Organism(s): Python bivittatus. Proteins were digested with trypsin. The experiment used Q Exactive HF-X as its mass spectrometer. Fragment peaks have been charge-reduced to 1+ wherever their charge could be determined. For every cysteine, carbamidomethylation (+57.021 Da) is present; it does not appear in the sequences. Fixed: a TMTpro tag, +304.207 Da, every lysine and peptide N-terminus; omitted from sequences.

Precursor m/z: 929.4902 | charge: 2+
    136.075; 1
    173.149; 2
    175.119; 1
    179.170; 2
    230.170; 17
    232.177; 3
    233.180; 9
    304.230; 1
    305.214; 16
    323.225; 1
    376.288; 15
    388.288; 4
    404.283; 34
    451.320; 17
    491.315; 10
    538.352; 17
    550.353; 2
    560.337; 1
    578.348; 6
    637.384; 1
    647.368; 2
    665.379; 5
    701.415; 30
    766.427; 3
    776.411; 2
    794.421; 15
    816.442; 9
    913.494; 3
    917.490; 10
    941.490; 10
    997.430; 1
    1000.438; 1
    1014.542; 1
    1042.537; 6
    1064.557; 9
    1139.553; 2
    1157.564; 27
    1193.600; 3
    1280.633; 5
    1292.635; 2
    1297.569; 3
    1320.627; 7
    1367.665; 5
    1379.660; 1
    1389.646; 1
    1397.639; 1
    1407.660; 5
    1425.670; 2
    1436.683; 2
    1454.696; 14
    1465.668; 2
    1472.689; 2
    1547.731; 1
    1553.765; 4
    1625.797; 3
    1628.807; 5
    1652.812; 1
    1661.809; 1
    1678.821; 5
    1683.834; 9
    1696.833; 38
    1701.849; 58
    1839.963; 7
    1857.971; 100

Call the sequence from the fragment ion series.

The uncharged mass of the precursor at m/z 929.4902 (2+) is 1856.966 Da.

The y series is read from the C-terminus and starts from water plus a proton (19.018):
y1 451.320: +432.302 = K(+304.21)
y2 538.352: +87.032 = S
y3 701.415: +163.063 = Y
y4 816.442: +115.027 = D
y5 917.490: +101.048 = T
y6 1064.557: +147.067 = F
y7 1193.600: +129.043 = E
y8 1280.633: +87.033 = S
y9 1367.665: +87.032 = S
y10 1454.696: +87.031 = S
The whole peptide (MH+) lies 403.28 above the last y ion, matching V with the terminal +304.21

b ladder (N-terminus first), start = proton (1.007):
b1 404.283: +403.276 = V with the terminal +304.21
b2 491.315: +87.032 = S
b3 578.348: +87.033 = S
b4 665.379: +87.031 = S
b5 794.421: +129.042 = E
b6 941.490: +147.069 = F
b7 1042.537: +101.047 = T
b8 1157.564: +115.027 = D
b9 1320.627: +163.063 = Y
b10 1407.660: +87.033 = S
From the end of the b ladder to the whole peptide (MH+, less water): 432.30 = K(+304.21)

This spectrum was matched to VSSSEFTDYSK, which has a computed mass of 1856.965 Da.

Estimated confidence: 99%
Peak identities: 1857.971 (prec); 404.283 (b1); 701.415 (y3); 1157.564 (b8); 451.320 (y1); 538.352 (y2); 305.214 (tag ion); 794.421 (b5); 376.288 (a1); 1454.696 (y10); 917.490 (y5); 941.490 (b6); 491.315 (b2); 816.442 (y4); 1064.557 (y6); 1320.627 (b9); 578.348 (b3); 1042.537 (b7); 665.379 (b4); 1367.665 (y9); 1280.633 (y8); 1407.660 (b10); 1193.600 (y7); 913.494 (a6); 766.427 (a5); 1139.553 (b8-18); 776.411 (b5-18); 1292.635 (a9); 647.368 (b4-18); 1436.683 (y10-18); 550.353 (a3); 136.075 (imm(Y)); 1389.646 (b10-18); 637.384 (a4); 1014.542 (a7); 560.337 (b3-18); 1379.660 (a10)